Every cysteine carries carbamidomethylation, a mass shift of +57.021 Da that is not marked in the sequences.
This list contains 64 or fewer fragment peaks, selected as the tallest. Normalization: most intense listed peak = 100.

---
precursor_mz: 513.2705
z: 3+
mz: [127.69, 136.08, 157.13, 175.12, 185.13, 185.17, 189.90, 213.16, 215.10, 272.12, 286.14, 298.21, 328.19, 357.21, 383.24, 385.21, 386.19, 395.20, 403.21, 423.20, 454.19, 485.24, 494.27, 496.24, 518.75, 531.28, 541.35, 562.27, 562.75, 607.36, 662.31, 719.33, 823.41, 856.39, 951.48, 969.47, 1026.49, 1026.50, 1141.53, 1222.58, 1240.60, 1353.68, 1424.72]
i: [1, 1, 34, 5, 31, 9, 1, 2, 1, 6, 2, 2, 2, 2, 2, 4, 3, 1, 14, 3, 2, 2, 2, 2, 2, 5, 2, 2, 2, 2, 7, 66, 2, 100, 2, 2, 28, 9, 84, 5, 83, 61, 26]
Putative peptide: LAIVDGLHGMQPMR (0.99)
Modified residues: none | Calculated mass: 1536.7905 Da | Intensity explained: 94% | Bond coverage: 11 of 13 | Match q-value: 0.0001
Assignments: 856.39 is y7 | 1141.53 is y10 | 1240.60 is y11 | 719.33 is y6 | 1353.68 is y12 | 157.13 is a2 | 185.13 is b2 | 1026.49 is y9 | 1424.72 is y13 | 403.21 is y3 | 185.17 is int(IV-CO) | 662.31 is y5 | 272.12 is int(VDG) | 1222.58 is y11-H2O | 175.12 is y1 | 385.21 is int(IVDG) | 386.19 is y3-NH3 | 423.20 is int(DGLH) | 485.24 is y8^2 | 213.16 is int(IV) | 969.47 is y8 | 562.27 is y10-H2O^2 | 298.21 is b3 | 562.75 is y10-NH3^2 | 328.19 is int(IVD) | 286.14 is int(DGL) | 454.19 is int(HGMQ) | 215.10 is int(VD)

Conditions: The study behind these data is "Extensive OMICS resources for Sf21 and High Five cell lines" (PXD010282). The study covers Spodoptera frugiperda and Trichoplusia ni. Sample details: strain: High Five; material: cells; extract: tryptic peptides, high pH reversed-phase prefractionated; method: MaxQuant Andromeda peak list, HCD FTMS. Cleavage enzyme: trypsin. Fragment m/z values are singly charged equivalents where a charge could be assigned, and as recorded otherwise.